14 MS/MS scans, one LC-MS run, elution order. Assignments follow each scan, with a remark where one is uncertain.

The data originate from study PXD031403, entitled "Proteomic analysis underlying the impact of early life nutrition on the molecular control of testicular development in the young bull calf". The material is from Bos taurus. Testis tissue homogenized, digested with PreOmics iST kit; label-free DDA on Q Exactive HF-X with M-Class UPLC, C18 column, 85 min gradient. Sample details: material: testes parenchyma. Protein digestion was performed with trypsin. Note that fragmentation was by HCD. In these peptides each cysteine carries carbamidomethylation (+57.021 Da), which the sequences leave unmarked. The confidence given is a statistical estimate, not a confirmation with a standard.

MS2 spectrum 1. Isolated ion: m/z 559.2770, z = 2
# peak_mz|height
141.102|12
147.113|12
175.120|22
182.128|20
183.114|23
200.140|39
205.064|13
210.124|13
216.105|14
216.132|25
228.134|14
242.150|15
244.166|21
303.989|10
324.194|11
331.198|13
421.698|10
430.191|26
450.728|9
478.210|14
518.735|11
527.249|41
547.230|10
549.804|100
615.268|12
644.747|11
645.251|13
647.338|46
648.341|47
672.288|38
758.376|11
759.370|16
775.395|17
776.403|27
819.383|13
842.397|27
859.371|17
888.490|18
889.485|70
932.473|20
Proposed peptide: NIALEEDGTR
Conf.: strong
Modifications: none; Elemental formula: C45H76N14O19; Calculated monoisotopic mass: 1116.5411 Da; Error: -1.5 ppm; Share of listed intensity explained: 14%; Protein match: Neuralized-like protein 4 (NEURL4, A0A3Q1N3E7)
Explained peaks: y1 (175.120), a2 (200.140), b2-H2O (210.124), b2 (228.134), y7 (819.383), b8 (842.397)

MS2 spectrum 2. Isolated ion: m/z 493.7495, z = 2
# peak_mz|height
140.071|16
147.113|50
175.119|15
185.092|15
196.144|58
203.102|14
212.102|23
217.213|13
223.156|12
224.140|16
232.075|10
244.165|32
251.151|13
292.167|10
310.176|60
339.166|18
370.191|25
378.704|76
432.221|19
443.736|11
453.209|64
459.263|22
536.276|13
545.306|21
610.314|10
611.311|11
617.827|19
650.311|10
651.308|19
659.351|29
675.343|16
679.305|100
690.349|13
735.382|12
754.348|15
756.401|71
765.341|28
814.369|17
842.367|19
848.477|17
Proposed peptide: ETPNLQER
Conf.: very strong
Modifications: none; Elemental formula: C40H67N13O16; Calculated monoisotopic mass: 985.4829 Da; Error: +1.6 ppm; Share of listed intensity explained: 26%; Protein match: Biorientation of chromosomes in cell division 1 like 1 (BOD1L1, A0AAA9T5M5)
Explained peaks: y1 (175.119), a2 (203.102), y6-NH3 2+ (370.191), y6 2+ (378.704), y3 (432.221), y4 (545.306), y5 (659.351), y6 (756.401)

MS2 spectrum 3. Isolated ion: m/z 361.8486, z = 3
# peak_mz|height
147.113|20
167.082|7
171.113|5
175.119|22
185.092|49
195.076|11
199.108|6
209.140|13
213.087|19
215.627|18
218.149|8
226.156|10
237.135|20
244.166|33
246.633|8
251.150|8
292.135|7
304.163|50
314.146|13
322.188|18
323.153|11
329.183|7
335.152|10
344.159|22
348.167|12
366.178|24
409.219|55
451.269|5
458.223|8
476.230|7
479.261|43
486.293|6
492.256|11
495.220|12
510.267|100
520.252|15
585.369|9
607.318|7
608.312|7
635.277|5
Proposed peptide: LHDELEEAK
Conf.: very strong
Modifications: none; Elemental formula: C46H74N12O18; Calculated monoisotopic mass: 1082.5244 Da; Error: -0.4 ppm; Share of listed intensity explained: 15%; Protein match: Eukaryotic translation initiation factor 4 gamma 3 (EIF4G3, A0A3Q1M1I5)
Explained peaks: y1 (147.113), y2 (218.149), b2 (251.150), y3-H2O (329.183), b3-H2O (348.167), b3 (366.178), y4-H2O (458.223), y4 (476.230), b4 (495.220), b5 (608.312)

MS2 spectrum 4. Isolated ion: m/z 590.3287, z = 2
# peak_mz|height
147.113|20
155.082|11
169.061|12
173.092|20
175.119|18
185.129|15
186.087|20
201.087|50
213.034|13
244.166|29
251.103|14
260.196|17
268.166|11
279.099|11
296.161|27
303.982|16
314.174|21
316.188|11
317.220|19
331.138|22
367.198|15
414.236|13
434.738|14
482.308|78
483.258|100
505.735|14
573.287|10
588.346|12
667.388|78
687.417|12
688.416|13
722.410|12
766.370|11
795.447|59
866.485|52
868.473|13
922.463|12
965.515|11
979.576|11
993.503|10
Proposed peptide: EALAQGQPPLR
Conf.: very strong
Modifications: none; Elemental formula: C51H86N16O16; Calculated monoisotopic mass: 1178.6408 Da; Error: +1.8 ppm; Share of listed intensity explained: 50%; Protein match: Multiple EGF like domains 6 (MEGF6, E1BGE0)
Explained peaks: a2 (173.092), y1 (175.119), int AL (185.129), int QG (186.087), b2 (201.087), b3-H2O (296.161), b3 (314.174), b4-H2O (367.198), y4 (482.308), y6 (667.388), y7 (795.447), y8 (866.485), y9 (979.576)

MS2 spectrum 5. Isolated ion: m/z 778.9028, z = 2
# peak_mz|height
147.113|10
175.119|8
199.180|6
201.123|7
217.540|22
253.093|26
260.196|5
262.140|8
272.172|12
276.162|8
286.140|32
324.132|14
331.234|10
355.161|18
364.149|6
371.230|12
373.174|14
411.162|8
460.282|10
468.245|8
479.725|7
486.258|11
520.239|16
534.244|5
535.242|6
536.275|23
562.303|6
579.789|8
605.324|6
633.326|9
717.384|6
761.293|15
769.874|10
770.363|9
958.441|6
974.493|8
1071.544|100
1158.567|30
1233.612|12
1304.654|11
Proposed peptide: IGDLSPEQQEALTR
Conf.: very strong
Modifications: none; Elemental formula: C65H109N19O25; Calculated monoisotopic mass: 1555.7842 Da; Error: +4.4 ppm; Share of listed intensity explained: 53%; Protein match: SEC14-like 4 (S. cerevisiae) (SEC14L4, Q0P5D4)
Explained peaks: y1 (175.119), int LS (201.123), y2 (276.162), b3 (286.140), int PEQ (355.161), int GDLS (373.174), y4 (460.282), b5-H2O (468.245), b5 (486.258), y9 2+ (536.275), y10 2+ (579.789), y6 (717.384), y8 (974.493), y9 (1071.544), y10 (1158.567)

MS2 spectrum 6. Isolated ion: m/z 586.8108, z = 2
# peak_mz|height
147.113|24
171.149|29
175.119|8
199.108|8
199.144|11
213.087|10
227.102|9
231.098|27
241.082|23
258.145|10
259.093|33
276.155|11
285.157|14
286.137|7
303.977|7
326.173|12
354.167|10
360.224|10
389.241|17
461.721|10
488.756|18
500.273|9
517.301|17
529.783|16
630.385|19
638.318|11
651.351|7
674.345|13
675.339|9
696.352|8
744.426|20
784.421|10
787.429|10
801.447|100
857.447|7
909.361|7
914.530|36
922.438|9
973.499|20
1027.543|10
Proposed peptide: EEIGNIQLEK
Conf.: very strong
Modifications: none; Elemental formula: C50H85N13O19; Calculated monoisotopic mass: 1171.6085 Da; Error: -1.2 ppm; Share of listed intensity explained: 61%; Protein match: Kinectin 1 (KTN1, A0AAA9SFW6)
Explained peaks: y1 (147.113), a2 (231.098), b2-H2O (241.082), y2-H2O (258.145), b2 (259.093), y2 (276.155), int IGN (285.157), b3-H2O (354.167), y3 (389.241), y4-NH3 (500.273), y4 (517.301), y5 (630.385), b6-H2O (638.318), y6 (744.426), y7-NH3 (784.421), y7 (801.447), y8 (914.530)

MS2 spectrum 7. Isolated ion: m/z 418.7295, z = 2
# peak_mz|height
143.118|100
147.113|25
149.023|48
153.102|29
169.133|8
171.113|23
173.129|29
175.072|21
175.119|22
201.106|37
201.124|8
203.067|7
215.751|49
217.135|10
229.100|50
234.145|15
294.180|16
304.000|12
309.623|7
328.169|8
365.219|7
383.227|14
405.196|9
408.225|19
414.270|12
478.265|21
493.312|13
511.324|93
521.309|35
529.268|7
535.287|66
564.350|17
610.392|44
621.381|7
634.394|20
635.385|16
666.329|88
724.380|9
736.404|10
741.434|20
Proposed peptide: DSLINFK
Conf.: strong
Modifications: none; Elemental formula: C38H61N9O12; Calculated monoisotopic mass: 835.4440 Da; Error: +0.6 ppm; Share of listed intensity explained: 14%; Protein match: TBC1 domain family member 9B (TBC1D9B, A7MBG5)
Explained peaks: y1 (147.113), a2 (175.072), b2 (203.067), y2 (294.180), y3 (408.225), y4 (521.309), y5 (634.394)

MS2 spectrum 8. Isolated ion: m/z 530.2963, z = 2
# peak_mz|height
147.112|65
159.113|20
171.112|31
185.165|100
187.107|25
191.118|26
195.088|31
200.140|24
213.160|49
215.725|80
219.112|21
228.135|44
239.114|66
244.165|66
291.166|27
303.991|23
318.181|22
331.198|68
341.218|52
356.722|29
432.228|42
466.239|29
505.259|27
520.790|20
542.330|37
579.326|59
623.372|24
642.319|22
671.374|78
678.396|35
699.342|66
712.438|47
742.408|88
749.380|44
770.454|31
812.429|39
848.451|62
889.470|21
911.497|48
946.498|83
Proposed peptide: LGFAEANLPK
Conf.: very strong
Modifications: none; Elemental formula: C49H78N12O14; Calculated monoisotopic mass: 1058.5760 Da; Error: +1.9 ppm; Share of listed intensity explained: 28%; Protein match: A-kinase anchoring protein 9 (AKAP9, A0A3Q1MK49)
Explained peaks: y1 (147.112), b2 (171.112), y2 (244.165), b3 (318.181), y5 (542.330), y6 (671.374), y7 (742.408), y8 (889.470), y9 (946.498)

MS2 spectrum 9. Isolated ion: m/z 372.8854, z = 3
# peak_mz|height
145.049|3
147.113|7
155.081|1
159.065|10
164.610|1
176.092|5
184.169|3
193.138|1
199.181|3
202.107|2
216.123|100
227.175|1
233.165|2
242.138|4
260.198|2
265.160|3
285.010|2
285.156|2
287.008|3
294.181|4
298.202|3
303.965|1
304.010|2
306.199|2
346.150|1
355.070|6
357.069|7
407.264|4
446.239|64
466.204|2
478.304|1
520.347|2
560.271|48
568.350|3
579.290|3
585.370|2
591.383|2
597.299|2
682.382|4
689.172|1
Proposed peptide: TAHSSLLLFK
Conf.: strong
Modifications: none; Elemental formula: C52H85N13O14; Calculated monoisotopic mass: 1115.6339 Da; Error: +0.4 ppm; Share of listed intensity explained: 8%; Protein match: SPRY domain-containing protein 4 (SPRYD4, A0AAA9TJJ2)
Explained peaks: y1 (147.113), b2-H2O (155.081), y2 (294.181), y3 (407.264), b5-H2O (466.204), y4 (520.347), b6-H2O (579.290), b6 (597.299)

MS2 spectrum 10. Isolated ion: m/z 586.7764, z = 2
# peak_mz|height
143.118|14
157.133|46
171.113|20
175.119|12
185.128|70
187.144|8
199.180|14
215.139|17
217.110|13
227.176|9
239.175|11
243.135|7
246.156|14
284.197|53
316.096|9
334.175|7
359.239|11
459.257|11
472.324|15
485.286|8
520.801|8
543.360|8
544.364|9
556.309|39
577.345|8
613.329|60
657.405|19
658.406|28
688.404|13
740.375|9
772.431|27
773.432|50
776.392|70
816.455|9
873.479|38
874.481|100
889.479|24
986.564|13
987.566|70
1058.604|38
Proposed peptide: EGM[Oxidation]VSIMSFR
Conf.: weak
Explained peaks: y1 (175.119), b3-H2O (316.096), y6 (740.375)
Probable co-eluting peptide: IALTDNALIAR/2 at m/z 585.85, with b2 (185.128), y2 (246.156), y3 (359.239), y4 (472.324), y5 (543.360), y6 (657.405), y7 (772.431), y8 (873.479), y9 (986.564)

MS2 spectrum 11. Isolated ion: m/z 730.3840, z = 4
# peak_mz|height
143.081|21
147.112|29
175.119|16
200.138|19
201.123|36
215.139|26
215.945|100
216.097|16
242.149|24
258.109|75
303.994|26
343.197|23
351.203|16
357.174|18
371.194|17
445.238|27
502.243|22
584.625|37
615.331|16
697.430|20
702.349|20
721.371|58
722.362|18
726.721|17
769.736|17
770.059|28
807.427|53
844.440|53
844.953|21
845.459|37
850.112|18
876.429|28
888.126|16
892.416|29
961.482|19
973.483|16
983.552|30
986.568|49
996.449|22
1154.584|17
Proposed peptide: AADLQLEMTQEPHKKPDPSQPLLFGK
Conf.: strong
Modifications: none; Elemental formula: C130H208N34O40S; Calculated monoisotopic mass: 2917.5008 Da; Error: +2.1 ppm; Share of listed intensity explained: 31%; Protein match: Branched-chain-amino-acid aminotransferase, mitochondrial (BCAT2, Q5EA40)
Explained peaks: b2 (143.081), y1 (147.112), b3 (258.109), a4 (343.197), y3 (351.203), int DLQ (357.174), b4 (371.194), y19 3+ (726.721), y20 3+ (769.736), y21 3+ (807.427), y22 3+ (850.112), y9 (986.568)

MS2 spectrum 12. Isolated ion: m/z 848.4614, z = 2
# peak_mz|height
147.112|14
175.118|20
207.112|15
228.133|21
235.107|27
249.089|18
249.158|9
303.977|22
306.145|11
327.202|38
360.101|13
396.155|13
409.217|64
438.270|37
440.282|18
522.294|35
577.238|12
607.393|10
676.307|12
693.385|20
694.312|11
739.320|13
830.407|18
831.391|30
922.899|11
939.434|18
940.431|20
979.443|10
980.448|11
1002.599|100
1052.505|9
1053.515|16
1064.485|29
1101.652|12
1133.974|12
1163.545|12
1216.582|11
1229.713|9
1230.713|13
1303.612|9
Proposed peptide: TM[Oxidation]FAGAVPVLPASPPPK
Conf.: very strong
Modifications: oxidation on M2; Elemental formula: C79H126N18O21S; Calculated monoisotopic mass: 1694.9066 Da; Error: +1.0 ppm; Share of listed intensity explained: 36%; Protein match: Epidermal growth factor receptor substrate 15-like 1 (EPS15L1, A0A3Q1MMI6)
Explained peaks: y1 (147.112), int GAV (228.133), b2 (249.089), b3 (396.155), y4 (438.270), b6-H2O (577.238), b7-H2O (676.307), y7 (693.385), b7 (694.312), y10 (1002.599), y11 (1101.652), y13 (1229.713), y13 isotope (1230.713)

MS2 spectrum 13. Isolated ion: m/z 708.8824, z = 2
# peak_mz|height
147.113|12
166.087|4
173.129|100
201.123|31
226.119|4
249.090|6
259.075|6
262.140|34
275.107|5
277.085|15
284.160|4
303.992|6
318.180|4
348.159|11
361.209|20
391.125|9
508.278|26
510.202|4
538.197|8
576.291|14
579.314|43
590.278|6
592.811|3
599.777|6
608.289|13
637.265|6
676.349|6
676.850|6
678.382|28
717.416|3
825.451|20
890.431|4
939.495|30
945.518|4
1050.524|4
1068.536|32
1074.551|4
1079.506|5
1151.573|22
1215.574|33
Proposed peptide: ITQEDIESILQK
Conf.: strong
Modifications: none; Elemental formula: C61H105N15O23; Calculated monoisotopic mass: 1415.7508 Da; Error: -0.4 ppm; Share of listed intensity explained: 5%; Protein match: tRNA pseudouridine(55) synthase (TRUB1, A0AAA9T9C6)
Explained peaks: y1 (147.113), y10-H2O 2+ (592.811), y6 (717.416), y8 (945.518), y9 (1074.551)
Probable co-eluting peptide: TVM[Oxidation]ENFVAFVDK/2 at m/z 708.35, with b2 (201.123), y2 (262.140), b3 (348.159), y3 (361.209), y4 (508.278), y5 (579.314), y6 (678.382), y7 (825.451), y8 (939.495), y9 (1068.536), y10 (1215.574)

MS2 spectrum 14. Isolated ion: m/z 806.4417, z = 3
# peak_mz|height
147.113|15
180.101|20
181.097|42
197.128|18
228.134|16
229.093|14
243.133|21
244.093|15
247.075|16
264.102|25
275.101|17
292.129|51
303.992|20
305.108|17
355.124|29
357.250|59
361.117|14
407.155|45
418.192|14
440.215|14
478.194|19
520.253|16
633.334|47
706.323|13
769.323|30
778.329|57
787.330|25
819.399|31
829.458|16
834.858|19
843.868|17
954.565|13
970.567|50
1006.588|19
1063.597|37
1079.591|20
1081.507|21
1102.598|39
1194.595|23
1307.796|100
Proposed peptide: YQDAPGVEHIPVVQIDLSVPLK
Conf.: strong
Modifications: none; Elemental formula: C111H177N27O33; Calculated monoisotopic mass: 2416.3002 Da; Error: +1.3 ppm; Share of listed intensity explained: 42%
Explained peaks: y1 (147.113), b2-NH3 (275.101), b2 (292.129), y3 (357.250), b3 (407.155), b4 (478.194), int PGVEH (520.253), int PGVEHI (633.334), y18 2+ (970.567), y20 2+ (1063.597), y12 (1307.796)